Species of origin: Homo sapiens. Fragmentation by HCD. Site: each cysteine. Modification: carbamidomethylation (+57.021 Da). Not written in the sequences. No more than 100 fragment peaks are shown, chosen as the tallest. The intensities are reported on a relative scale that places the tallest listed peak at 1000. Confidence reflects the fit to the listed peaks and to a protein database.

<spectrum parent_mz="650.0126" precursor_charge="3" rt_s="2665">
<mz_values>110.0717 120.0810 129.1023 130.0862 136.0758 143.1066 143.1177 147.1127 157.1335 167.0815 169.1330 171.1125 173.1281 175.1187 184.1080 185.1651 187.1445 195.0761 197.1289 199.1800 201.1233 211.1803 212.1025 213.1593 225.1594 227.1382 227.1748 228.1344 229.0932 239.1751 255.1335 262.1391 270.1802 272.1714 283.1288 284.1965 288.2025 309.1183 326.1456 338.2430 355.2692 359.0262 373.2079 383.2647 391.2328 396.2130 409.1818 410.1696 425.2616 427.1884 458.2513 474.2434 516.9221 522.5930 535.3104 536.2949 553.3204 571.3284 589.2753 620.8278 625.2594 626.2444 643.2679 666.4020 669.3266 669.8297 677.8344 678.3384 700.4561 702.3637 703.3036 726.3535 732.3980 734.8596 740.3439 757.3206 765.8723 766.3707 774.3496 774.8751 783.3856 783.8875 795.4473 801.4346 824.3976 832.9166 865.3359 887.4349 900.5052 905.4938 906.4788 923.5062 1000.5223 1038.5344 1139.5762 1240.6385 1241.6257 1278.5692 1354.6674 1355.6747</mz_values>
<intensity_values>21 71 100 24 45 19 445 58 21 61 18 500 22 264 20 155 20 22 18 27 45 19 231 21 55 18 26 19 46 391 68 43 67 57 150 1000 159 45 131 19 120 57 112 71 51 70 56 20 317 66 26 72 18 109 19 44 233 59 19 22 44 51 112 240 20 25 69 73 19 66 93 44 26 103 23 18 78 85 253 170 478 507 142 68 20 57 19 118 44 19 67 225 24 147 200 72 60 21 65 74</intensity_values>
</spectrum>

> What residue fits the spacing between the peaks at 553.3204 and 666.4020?
They sit 113.0816 apart, and that matches leucine or isoleucine (L/I) (residue mass 113.0841).

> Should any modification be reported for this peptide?
No modification to report.

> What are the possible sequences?
GLLVPNNTTDQELQHIR, confident

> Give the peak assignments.
b3+: 284.20
y13++ isotope: 783.89
b2+: 171.11
y13++: 783.39
a2+: 143.12
y3+: 425.26
y1+: 175.12
y5+: 666.40
y4+: 553.32
int. PN: 212.10
y7+: 923.51
y9+: 1139.58
y13-NH3++: 774.88
y2+: 288.20
int. LV-CO: 185.17
y8+: 1038.53
y6+: 795.45
int. PNN: 326.15
a4+: 355.27
int. PNNTTD: 643.27
y12++: 734.86
y11+ isotope: 1355.67
y11++ isotope: 678.34
b4+: 383.26
y11++: 677.83
y7-NH3+: 906.48
y11+: 1354.67
y14++: 832.92
int. NN: 229.09
y4-NH3+: 536.29
y12-NH3++: 726.35
int. LL-CO: 199.18
int. LL: 227.17
y11-NH3++ isotope: 669.83
imm. H: 110.07
int. LV: 213.16
y11-NH3++: 669.33
int. PN-CO: 184.11
y7-H2O+: 905.49
y4-H2O+: 535.31
int. VP-CO: 169.13
int. VP: 197.13

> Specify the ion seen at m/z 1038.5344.
Peak m/z 1038.5344 -> y8+: the last 8 residues (DQELQHIR), charge 1+.

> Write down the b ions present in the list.
b2, b3 and b4.

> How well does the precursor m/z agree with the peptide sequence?
Theoretical m/z 650.0131; mass error -0.7 ppm.